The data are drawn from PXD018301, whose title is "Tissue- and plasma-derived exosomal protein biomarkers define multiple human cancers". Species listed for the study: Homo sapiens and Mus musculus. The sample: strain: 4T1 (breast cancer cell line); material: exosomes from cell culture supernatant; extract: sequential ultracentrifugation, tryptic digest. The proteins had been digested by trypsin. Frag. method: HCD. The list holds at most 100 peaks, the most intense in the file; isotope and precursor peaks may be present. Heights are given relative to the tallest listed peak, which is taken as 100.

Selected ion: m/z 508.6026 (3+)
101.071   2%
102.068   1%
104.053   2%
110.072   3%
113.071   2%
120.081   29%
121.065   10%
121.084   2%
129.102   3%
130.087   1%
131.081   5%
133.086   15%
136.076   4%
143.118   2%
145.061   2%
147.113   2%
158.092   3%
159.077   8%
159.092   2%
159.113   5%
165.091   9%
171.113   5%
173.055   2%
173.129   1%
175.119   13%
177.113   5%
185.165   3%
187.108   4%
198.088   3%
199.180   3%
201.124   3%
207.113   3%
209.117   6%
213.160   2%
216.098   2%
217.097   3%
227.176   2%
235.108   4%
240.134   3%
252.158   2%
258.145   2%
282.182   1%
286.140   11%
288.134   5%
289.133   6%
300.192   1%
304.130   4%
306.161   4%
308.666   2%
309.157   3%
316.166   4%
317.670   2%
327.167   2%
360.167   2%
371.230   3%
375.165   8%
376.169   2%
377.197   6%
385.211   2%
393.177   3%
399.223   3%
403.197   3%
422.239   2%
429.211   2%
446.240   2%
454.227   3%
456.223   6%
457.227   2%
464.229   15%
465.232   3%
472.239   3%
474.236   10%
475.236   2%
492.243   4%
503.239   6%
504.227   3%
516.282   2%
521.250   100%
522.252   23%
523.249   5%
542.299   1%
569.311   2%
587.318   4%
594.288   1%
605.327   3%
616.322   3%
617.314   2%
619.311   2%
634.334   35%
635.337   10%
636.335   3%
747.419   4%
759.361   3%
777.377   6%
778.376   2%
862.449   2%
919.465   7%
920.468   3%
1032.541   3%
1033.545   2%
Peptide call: ASFSVLGDILGSAMR, probability 0.99
Formula: C66H110N18O21S | Precursor error: +3.0 ppm | Intensity explained: 79% | Bond coverage: 12 of 14 | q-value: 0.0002 | Precursor neutral mass: 1522.786 Da | Order not shown by the fragments: A1-S2, F3-S4
Marked peaks: 104.053 [M immonium]; 120.081 [F immonium]; 121.084 [F immonium isotope]; 131.081 [a2]; 143.118 [internal LG-CO]; 145.061 [internal GS]; 158.092 [y1-NH3]; 159.077 [b2]; 159.113 [internal SV-CO]; 171.113 [internal LG]; 173.055 [internal GD]; 175.119 [y1]; 185.165 [internal VL-CO]; 187.108 [internal SV]; 198.088 [internal GSA-H2O]; 199.180 [internal IL-CO]; 207.113 [internal SF-CO]; 213.160 [internal VL]; 216.098 [internal GSA]; 217.097 [internal SF-H2O]; 227.176 [internal IL]; 235.108 [internal SF]; 240.134 [internal LGS-H2O]; 258.145 [internal LGS]; 282.182 [internal SVL-H2O]; 286.140 [internal LGD]; 288.134 [b3-H2O]; 289.133 [y2-NH3]; 300.192 [internal SVL]; 306.161 [y2]; 308.666 [y6-H2O(2+)]; 309.157 [y6-NH3(2+)]; 317.670 [y6(2+)]; 360.167 [y3-NH3]; 371.230 [internal ILGS]; 375.165 [b4-H2O]; 376.169 [b4-H2O isotope]; 377.197 [y3]; 385.211 [internal VLGD]; 393.177 [b4]; 399.223 [internal LGDI]; 464.229 [y4]; 465.232 [y4 isotope]; 474.236 [b5-H2O]; 475.236 [b5-H2O isotope]; 492.243 [b5]; 503.239 [y5-H2O]; 504.227 [y5-NH3]; 521.250 [y5]; 522.252 [y5 isotope]; 587.318 [b6-H2O]; 605.327 [b6]; 616.322 [y6-H2O]; 617.314 [y6-NH3]; 634.334 [y6]; 635.337 [y6 isotope]; 636.335 [y6 2nd isotope]; 747.419 [y7]; 759.361 [b8-H2O]; 777.377 [b8]; 778.376 [b8 isotope]; 862.449 [y8]; 919.465 [y9]; 920.468 [y9 isotope]; 1032.541 [y10]; 1033.545 [y10 isotope]